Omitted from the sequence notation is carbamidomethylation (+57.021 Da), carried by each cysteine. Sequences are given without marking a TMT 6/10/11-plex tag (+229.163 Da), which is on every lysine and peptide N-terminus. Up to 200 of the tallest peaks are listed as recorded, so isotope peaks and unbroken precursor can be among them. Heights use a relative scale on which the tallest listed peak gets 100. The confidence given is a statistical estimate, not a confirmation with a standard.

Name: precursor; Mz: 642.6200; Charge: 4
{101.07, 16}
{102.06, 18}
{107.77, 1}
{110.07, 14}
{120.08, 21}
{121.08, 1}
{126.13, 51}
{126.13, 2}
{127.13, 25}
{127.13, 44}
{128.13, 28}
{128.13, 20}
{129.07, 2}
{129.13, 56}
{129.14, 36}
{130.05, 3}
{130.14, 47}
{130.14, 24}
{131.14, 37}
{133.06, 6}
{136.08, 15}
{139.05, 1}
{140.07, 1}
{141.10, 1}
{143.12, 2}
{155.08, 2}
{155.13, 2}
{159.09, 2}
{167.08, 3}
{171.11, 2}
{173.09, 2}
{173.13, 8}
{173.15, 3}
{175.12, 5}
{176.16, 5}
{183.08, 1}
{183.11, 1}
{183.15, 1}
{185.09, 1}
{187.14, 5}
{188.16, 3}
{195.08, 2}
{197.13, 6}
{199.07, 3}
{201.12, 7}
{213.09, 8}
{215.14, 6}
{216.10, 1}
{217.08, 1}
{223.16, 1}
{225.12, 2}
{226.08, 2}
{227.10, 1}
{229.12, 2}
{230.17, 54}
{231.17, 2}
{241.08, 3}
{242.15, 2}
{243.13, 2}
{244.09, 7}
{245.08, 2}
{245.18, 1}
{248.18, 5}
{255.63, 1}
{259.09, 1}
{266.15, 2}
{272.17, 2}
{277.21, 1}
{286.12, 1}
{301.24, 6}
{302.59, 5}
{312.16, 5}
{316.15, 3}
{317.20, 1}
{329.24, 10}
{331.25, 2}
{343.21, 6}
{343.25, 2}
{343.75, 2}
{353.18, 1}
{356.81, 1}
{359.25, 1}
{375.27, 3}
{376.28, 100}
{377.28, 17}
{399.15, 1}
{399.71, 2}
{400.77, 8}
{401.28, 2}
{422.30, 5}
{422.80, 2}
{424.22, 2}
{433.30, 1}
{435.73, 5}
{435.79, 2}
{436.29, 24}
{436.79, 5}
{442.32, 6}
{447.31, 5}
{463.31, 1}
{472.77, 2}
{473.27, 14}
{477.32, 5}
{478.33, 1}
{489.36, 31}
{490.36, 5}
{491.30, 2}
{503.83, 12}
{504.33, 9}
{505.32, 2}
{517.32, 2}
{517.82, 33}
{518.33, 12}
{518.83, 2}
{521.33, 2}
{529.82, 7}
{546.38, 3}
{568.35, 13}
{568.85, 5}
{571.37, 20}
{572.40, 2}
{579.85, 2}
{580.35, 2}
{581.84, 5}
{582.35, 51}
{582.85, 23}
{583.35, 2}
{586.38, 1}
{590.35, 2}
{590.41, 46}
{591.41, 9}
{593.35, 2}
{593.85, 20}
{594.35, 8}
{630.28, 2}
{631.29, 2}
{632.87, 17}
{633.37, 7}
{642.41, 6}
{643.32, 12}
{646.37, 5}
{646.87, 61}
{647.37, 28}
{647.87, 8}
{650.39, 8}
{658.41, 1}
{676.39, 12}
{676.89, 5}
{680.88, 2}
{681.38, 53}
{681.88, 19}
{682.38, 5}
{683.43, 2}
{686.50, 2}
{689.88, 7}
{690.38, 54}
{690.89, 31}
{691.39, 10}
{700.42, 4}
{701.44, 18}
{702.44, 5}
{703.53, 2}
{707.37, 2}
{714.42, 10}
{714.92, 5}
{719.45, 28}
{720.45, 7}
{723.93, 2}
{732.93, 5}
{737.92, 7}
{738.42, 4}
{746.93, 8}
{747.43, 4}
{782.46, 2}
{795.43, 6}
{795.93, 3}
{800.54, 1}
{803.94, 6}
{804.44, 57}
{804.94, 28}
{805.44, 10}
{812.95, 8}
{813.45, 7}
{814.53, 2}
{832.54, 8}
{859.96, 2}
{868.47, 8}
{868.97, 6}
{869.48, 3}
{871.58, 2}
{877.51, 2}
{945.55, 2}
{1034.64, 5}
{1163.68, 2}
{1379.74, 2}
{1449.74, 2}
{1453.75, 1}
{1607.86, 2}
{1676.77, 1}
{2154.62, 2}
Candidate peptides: {"VKNAYEESLDQLETLK": 0.99}
Modified residues: only the fixed ones; Chemical formula: C106[13C]12H194N23[15N]3O36; Calculated mass: 2566.4463 Da; Precursor mass error: +1.8 ppm; Backbone bonds with an ion: 15 of 15; Protein match: Myosin-4 (Myh4, Q5SX39); Location: 1488-1503; Species: Mus musculus; Observed mass: 2566.451 Da; Residues whose order the peaks leave open: none
Fragment matches: imm Q (101.07), imm E (102.06), reporter (126.13), reporter (126.13), reporter (127.13), reporter (127.13), reporter (128.13), reporter (128.13), reporter (129.13), reporter (129.14), reporter (130.14), reporter (130.14), reporter (131.14), imm Y (136.08), SL-CO internal (173.13), SL-H2O internal (183.11), TL-CO internal (187.14), TL-H2O internal (197.13), ES-H2O internal (199.07), SL internal (201.12), TL internal (215.14), DQ-CO internal (216.10), ES internal (217.08), LE-H2O internal (225.12), LD internal (229.12), tag ion (230.17), tag ion isotope (231.17), EE-H2O internal (241.08), QL internal (242.15), LE internal (243.13), DQ internal (244.09), y2(2+) (245.18), EE internal (259.09), a1 (301.24), SLD internal (316.15), b1 (329.24), b2(2+) (343.75), y1-NH3 (359.25), y1 (376.28), y1 isotope (377.28), b3(2+) (400.77), b3(2+) isotope (401.28), b4(2+) (436.29), b4(2+) isotope (436.79), y2 (489.36), y2 isotope (490.36), b5(2+) (517.82), b5(2+) isotope (518.33), b5(2+) 2nd isotope (518.83), y3-H2O (572.40), b6(2+) (582.35), b6(2+) isotope (582.85), b6(2+) 2nd isotope (583.35), y3 (590.41), y3 isotope (591.41), b7(2+) (646.87), b7(2+) isotope (647.37), b7(2+) 2nd isotope (647.87), b8-H2O(2+) (681.38), b8-H2O(2+) isotope (681.88), b8-H2O(2+) 2nd isotope (682.38), b2 (686.50), b8(2+) (690.38), b8(2+) isotope (690.89), b8(2+) 2nd isotope (691.39), y4-H2O (701.44), y4-H2O isotope (702.44), y4 (719.45), y4 isotope (720.45), b9-H2O(2+) (737.92), b9-H2O(2+) isotope (738.42), b9(2+) (746.93), b9(2+) isotope (747.43), b10-H2O(2+) (795.43), b10-H2O(2+) isotope (795.93), b3 (800.54), b10(2+) (804.44), b10(2+) isotope (804.94), b10(2+) 2nd isotope (805.44), y5-H2O (814.53), y5 (832.54), b11-NH3(2+) (859.96), b11(2+) (868.47), b11(2+) isotope (868.97), b11(2+) 2nd isotope (869.48), b4 (871.58), b5 (1034.64), b6 (1163.68), b10 (1607.86)

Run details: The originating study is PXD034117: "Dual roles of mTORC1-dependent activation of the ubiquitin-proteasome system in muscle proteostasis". Organism: Mus musculus. Peptides were produced with trypsin as the protease. Instrument of acquisition: Q Exactive HF.